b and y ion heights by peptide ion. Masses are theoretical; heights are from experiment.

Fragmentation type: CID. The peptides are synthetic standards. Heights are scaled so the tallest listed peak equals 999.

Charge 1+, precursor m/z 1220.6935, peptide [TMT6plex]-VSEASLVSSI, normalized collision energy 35
<peaks>
416.271 20 = b2+
545.313 120 = b3+
616.350 140 = b4+
703.382 310 = b5+
816.466 579 = b6+
915.535 999 = b7+
1002.567 340 = b8+
1089.599 110 = b9+
</peaks>

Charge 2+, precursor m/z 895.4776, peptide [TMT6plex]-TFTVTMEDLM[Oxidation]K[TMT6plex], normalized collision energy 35
<peaks>
331.218 120 = b1+
376.276 220 = y1+
478.286 170 = b2+
523.311 70 = y2+
579.334 330 = b3+
636.395 549 = y3+
751.422 190 = y4+
779.450 30 = b5+
880.465 150 = y5+
910.491 110 = b6+
1011.505 160 = y6+
1039.533 250 = b7+
1112.553 400 = y7+
1154.560 999 = b8+
1211.621 130 = y8+
1267.644 150 = b9+
1312.669 140 = y9+
1414.680 100 = b10+
1459.737 140 = y10+
</peaks>

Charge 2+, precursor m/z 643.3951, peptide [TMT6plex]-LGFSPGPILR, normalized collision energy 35
<peaks>
288.203 20 = y2+
343.254 230 = b1+
400.276 160 = b2+
498.340 30 = y4+
547.344 340 = b3+
555.361 40 = y5+
634.376 549 = b4+
652.414 350 = y6+
731.429 10 = b5+
739.446 320 = y7+
788.450 370 = b6+
885.503 30 = b7+
886.515 180 = y8+
943.536 999 = y9+
998.587 370 = b8+
1111.671 300 = b9+
</peaks>

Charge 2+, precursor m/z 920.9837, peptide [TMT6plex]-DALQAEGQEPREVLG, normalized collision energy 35
<peaks>
345.197 609 = b1+
416.234 70 = b2+
417.234 10 = y4+
529.318 70 = b3+
573.336 10 = y5+
656.828 10 = y12++
657.377 130 = b4+
670.388 859 = y6+
713.370 90 = y13++
728.414 100 = b5+
748.889 40 = y14++
777.391 130 = b12++
799.431 40 = y7+
826.926 150 = b13++
857.457 450 = b6+
883.468 330 = b14++
984.511 370 = y9+
1042.537 130 = b8+
1113.553 60 = y10+
1171.579 649 = b9+
1184.591 150 = y11+
1312.649 60 = y12+
1425.733 70 = y13+
1496.770 999 = y14+
</peaks>

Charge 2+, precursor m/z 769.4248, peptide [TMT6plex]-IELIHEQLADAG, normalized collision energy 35
<peaks>
472.297 20 = b2+
482.787 20 = b6++
546.816 310 = b7++
574.283 20 = y6+
585.381 20 = b3+
603.358 380 = b8++
638.877 420 = b9++
696.390 999 = b10++
698.465 110 = b4+
703.326 30 = y7+
731.909 689 = b11++
835.524 60 = b5+
840.385 40 = y8+
964.567 70 = b6+
1092.625 30 = b7+
</peaks>

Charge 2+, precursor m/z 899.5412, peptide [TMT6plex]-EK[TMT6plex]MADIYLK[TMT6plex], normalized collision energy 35
<peaks>
359.213 30 = b1+
376.276 310 = y1+
383.257 20 = y4++
489.360 110 = y2+
517.291 120 = b5++
541.810 30 = y7++
573.833 30 = b6++
652.423 190 = y3+
655.365 80 = b7++
711.907 50 = b8++
716.471 130 = b2+
720.438 270 = y8++
765.507 769 = y4+
847.511 120 = b3+
880.534 90 = y5+
918.548 10 = b4+
951.571 60 = y6+
1033.575 999 = b5+
1082.612 60 = y7+
1146.659 160 = b6+
1309.723 130 = b7+
1422.807 160 = b8+
1439.870 80 = y8+
</peaks>